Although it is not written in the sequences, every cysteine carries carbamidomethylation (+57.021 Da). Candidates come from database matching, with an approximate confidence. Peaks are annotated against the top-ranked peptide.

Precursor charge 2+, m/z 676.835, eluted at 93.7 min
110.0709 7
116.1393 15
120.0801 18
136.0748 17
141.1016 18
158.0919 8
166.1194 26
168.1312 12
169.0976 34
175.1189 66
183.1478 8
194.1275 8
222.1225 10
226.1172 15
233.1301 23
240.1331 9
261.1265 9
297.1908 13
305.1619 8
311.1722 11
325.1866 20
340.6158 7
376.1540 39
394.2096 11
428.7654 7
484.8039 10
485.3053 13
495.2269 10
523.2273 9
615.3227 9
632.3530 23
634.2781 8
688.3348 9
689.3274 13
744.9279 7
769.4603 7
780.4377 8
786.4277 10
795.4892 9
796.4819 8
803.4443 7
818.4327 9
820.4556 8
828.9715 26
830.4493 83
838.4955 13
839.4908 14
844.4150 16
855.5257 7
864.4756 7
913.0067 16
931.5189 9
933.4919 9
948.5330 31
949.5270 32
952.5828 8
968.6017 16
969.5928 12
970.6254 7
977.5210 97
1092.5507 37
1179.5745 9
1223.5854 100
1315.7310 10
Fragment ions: {"175.12": "y1 +R", "632.35": "y6", "830.45": "y8 +PT", "977.52": "y9 +F", "1092.55": "y10 +D", "1223.59": "y11 +M", "261.13": "b2 +(+28.03)-TM", "376.15": "b3 +D", "523.23": "b4 +F", "158.09": "y1-NH3", "305.16": "y2-NH3", "615.32": "y6-NH3", "233.13": "a2", "495.23": "a4", "141.10": "int. PA-CO", "169.10": "int. PA", "240.13": "int. PAA", "311.17": "int. PAAA", "120.08": "Imm-F"}
Hits:
1) (+28.03)-TMDFPTPAAAFR | strong
PTMs: dimethylation on the N-terminus; Elemental formula: C62H93N15O17S; Calculated mass: 1351.6595 Da; Intensity explained: 53%; Protein's organism: Mus musculus; Precursor neutral mass: 1351.655 Da

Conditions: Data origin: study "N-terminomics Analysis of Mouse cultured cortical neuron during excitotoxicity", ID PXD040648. Sample origin: Mus musculus. The sample: strain: C57BL/6; material: primary cortical neurons (embryonic, 7 days in vitro); medium: neurobasal medium with B27; extract: N-terminal peptide enrichment (TAILS); fraction: fraction 2. Enzyme: trypsin. MS2 spectra: HCD, acquired on LTQ Orbitrap.